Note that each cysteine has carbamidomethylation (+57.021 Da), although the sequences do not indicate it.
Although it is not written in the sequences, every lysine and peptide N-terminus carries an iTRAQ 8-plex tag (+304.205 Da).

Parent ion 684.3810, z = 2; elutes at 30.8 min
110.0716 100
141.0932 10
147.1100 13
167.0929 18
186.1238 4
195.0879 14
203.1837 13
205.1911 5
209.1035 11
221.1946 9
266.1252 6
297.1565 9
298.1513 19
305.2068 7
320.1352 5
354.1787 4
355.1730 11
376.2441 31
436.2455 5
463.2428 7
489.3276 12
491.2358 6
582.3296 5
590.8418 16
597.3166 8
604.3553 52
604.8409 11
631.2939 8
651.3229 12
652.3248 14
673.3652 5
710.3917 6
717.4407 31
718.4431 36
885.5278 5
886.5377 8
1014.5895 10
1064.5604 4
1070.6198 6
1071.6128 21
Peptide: AIDIPAQGHAA (prob. 99%)
PTMs: only the fixed ones | Theoretical neutral mass: 1366.7512 Da | Error: -2.7 ppm | Specificity: one end was not made by the enzyme | Residues whose order the peaks leave open: P5-A6, H9-A11
Peak assignments:
110.0716 100 imm. H
141.0932 10 ?
147.1100 13 ?
167.0929 18 internal GH-CO
186.1238 4 ?
195.0879 14 internal GH
203.1837 13 ?
205.1911 5 ?
209.1035 11 internal HA
221.1946 9 ?
266.1252 6 internal GHA
297.1565 9 internal PAQ
298.1513 19 y3
305.2068 7 ?
320.1352 5 ?
354.1787 4 ?
355.1730 11 y4
376.2441 31 b1
436.2455 5 ?
463.2428 7 ?
489.3276 12 b2
491.2358 6 internal PAQGH
582.3296 5 ?
590.8418 16 ?
597.3166 8 ?
604.3553 52 b3
604.8409 11 ?
631.2939 8 ?
651.3229 12 y7
652.3248 14 ?
673.3652 5 ?
710.3917 6 ?
717.4407 31 b4
718.4431 36 ?
885.5278 5 b6
886.5377 8 ?
1014.5895 10 ?
1064.5604 4 ?
1070.6198 6 b8
1071.6128 21 ?

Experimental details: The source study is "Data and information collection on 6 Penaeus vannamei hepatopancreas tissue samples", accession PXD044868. Organism(s): Penaeus vannamei. Conditions of this sample: material: hepatopancreas; treatment: white spot syndrome virus infection; time: 12 h post infection. Enzyme used for proteolysis: trypsin. Source instrument: Q Exactive HF.